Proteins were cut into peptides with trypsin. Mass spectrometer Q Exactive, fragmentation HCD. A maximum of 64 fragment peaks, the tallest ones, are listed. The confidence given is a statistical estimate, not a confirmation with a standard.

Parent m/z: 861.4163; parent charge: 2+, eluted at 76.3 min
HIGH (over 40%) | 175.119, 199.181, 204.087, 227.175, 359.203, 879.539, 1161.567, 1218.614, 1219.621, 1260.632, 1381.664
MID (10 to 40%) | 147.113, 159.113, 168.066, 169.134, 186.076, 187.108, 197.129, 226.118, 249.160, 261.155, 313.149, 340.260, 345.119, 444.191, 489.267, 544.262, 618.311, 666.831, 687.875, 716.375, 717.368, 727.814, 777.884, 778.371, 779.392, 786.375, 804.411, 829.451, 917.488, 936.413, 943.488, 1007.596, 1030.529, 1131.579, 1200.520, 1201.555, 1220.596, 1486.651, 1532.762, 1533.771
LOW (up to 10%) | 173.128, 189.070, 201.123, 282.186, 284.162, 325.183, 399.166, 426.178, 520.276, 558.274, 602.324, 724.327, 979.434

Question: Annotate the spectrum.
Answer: 147.11 is y1 +K, 261.16 is y2 +N, 489.27 is y4 +EV, 618.31 is y5 +E, 804.41 is y7 +SV, 917.49 is y8 +I, 1161.57 is y10 +DE, 1260.63 is y11 +V, 1533.77 is y14 +SSV, 189.07 is b2 +MG, 345.12 is b4-18, 444.19 is b5-18

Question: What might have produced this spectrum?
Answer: MGSSVVDEISVEEVNK, 99%